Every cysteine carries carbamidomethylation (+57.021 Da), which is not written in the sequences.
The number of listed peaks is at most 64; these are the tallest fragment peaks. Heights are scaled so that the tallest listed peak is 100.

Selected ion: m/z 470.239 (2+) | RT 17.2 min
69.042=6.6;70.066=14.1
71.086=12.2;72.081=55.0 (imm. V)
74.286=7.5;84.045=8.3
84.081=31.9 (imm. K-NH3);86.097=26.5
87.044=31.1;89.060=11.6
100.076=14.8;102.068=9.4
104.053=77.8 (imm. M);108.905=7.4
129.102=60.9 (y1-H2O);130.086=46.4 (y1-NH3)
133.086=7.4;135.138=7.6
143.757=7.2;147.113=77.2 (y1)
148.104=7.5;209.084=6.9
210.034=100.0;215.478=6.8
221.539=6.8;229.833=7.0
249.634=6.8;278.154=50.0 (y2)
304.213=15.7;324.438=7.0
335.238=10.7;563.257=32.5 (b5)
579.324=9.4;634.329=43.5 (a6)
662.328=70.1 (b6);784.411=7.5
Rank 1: RYDAGVMK, probability 90%
Modifications: none | Formula: C40H66N12O12S | Share of listed intensity explained: 60% | Bonds covered: 3 of 7 | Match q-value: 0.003 | Neutral mass: 938.463 Da | Residues whose order the peaks leave open: R1-G5

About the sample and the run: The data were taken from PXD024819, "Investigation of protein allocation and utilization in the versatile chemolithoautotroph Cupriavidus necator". Sample species: Cupriavidus necator H16. The digestion used trypsin. Acquisition details: instrument Q Exactive HF, fragmentation HCD.